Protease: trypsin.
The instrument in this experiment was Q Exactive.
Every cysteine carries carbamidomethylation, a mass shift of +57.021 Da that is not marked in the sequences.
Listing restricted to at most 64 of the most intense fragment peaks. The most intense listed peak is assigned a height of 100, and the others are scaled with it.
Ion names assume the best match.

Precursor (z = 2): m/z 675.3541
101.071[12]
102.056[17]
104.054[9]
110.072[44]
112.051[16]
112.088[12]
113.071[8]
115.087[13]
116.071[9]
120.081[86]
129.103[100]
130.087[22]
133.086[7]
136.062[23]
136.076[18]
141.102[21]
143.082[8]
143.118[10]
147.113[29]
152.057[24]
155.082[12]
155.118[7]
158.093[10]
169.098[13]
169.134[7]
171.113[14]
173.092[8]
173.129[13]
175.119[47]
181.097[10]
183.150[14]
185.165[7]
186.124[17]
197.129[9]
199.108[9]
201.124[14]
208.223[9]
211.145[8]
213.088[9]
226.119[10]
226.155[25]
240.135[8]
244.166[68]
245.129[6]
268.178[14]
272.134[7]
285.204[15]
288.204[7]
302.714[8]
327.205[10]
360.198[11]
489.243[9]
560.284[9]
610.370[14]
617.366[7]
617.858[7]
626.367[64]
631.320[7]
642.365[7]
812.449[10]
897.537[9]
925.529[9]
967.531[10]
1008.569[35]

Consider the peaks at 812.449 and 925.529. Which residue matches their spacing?
Here the gap is 113.080, a match for leucine or isoleucine (L/I) with its residue mass of 113.084.

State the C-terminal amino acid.
K, that is, lysine.

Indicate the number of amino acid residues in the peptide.
11 residues long.

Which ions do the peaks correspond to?
147.11 y1
244.17 y2
285.20 b2
610.37 b5
812.45 b7
925.53 b8
129.10 y1-H2O
130.09 y1-NH3
226.16 y2-H2O
327.21 y3-H3PO4
642.37 y6-H3PO4
967.53 y9-H3PO4
268.18 b2-NH3
1008.57 b9-H3PO4
897.54 a8
626.37 parent-H3PO4²⁺
104.05 immonium M
112.09 immonium R-NH3

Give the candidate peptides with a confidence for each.
KRPLDAMLT[Phospho]PK (99%)

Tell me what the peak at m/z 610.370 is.
m/z: 610.370 | Ion: b5 | Description: the first 5 residues (KRPLD), charge 1+

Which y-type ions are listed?
y1 and y2.

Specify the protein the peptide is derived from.
Mitotic spindle checkpoint component mad3 (NCU10043, V5IRN2), residues 432 to 442.

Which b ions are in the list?
b2, b5, b7 and b8.